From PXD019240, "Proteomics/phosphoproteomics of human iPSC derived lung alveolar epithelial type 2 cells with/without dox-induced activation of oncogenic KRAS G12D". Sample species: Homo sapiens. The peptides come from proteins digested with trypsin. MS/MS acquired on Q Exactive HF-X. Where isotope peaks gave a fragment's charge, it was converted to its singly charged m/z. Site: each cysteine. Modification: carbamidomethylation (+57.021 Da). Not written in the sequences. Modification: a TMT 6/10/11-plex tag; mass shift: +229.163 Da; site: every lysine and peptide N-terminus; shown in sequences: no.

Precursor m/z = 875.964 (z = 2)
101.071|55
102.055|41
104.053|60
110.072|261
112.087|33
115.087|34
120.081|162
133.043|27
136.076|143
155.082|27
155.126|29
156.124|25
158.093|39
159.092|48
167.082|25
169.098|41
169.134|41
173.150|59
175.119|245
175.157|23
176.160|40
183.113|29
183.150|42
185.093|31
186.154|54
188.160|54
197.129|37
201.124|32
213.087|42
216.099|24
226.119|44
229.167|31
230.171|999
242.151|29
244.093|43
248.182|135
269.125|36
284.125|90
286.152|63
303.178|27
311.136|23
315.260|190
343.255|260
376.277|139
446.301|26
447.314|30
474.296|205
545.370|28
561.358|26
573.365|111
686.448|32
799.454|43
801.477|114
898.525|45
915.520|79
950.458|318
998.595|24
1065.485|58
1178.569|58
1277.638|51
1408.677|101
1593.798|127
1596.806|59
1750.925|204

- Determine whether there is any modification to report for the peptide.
  No, none to report.

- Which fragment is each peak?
  175.119 is y1, 303.178 is y2, 950.458 is y9, 1065.485 is y10, 1178.569 is y11, 1277.638 is y12, 1408.677 is y13, 343.255 is b1, 474.296 is b2, 573.365 is b3, 686.448 is b4, 801.477 is b5, 915.520 is b7, 158.093 is y1-17, 286.152 is y2-17, 315.260 is a1, 446.301 is a2, 545.370 is a3, 1750.925 is precursor, 101.071 is immonium Q, 104.053 is immonium M, 112.087 is immonium R-17, 230.171 is cleaved tag

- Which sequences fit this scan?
  IMVLDGGMGTMIQR, 99%

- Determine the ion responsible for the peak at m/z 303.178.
  At m/z 303.178 the ion is y2, which denotes the last 2 residues (QR), charge 1+.